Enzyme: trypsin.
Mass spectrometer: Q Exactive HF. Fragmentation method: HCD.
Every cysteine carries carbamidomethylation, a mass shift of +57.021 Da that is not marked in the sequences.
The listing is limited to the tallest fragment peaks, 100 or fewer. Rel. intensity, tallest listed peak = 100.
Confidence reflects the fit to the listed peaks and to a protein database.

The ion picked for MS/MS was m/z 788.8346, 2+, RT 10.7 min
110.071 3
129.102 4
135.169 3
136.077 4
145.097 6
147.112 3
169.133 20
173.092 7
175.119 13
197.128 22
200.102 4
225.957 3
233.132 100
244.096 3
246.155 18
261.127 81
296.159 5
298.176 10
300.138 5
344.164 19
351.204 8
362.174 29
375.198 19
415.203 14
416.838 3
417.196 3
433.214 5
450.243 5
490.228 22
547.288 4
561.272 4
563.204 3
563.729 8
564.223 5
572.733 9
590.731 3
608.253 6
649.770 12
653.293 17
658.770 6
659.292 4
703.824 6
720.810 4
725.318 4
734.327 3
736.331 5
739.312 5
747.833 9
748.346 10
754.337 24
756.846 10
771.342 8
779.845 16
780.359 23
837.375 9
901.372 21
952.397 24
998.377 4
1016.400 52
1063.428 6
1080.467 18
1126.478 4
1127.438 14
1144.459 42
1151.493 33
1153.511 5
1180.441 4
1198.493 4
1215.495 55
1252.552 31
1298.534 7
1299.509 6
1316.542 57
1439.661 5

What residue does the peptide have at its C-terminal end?
The residue is arginine (R).

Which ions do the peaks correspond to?
136.077 (immonium Y); 145.097 (TA-CO internal); 173.092 (TA internal); 175.119 (y1+); 197.128 (b2-CH4SO+); 200.102 (AQ internal); 233.132 (a2+); 246.155 (y2+); 261.127 (b2+); 298.176 (b3-CH4SO+); 344.164 (b3-H2O+); 362.174 (b3+); 375.198 (y3+); 415.203 (b4-H2O+); 433.214 (b4+); 490.228 (y4+); 561.272 (b5+); 563.729 (y9-H2O++); 564.223 (y9-NH3++); 572.733 (y9++); 608.253 (y10++); 649.770 (y11-H2O++); 653.293 (y5+); 658.770 (y11++); 736.331 (y6-H2O+); 754.337 (y6+); 837.375 (y7-CH4SO+); 901.372 (y7+); 952.397 (y8-CH4SO+); 1016.400 (y8+); 1080.467 (y9-CH4SO+); 1127.438 (y9-NH3+); 1144.459 (y9+); 1151.493 (y10-CH4SO+); 1215.495 (y10+); 1252.552 (y11-CH4SO+); 1298.534 (y11-H2O+); 1299.509 (y11-NH3+); 1316.542 (y11+)

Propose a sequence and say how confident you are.
M[Oxidation]LTAQDM[Oxidation]TYDEAR, high, 99%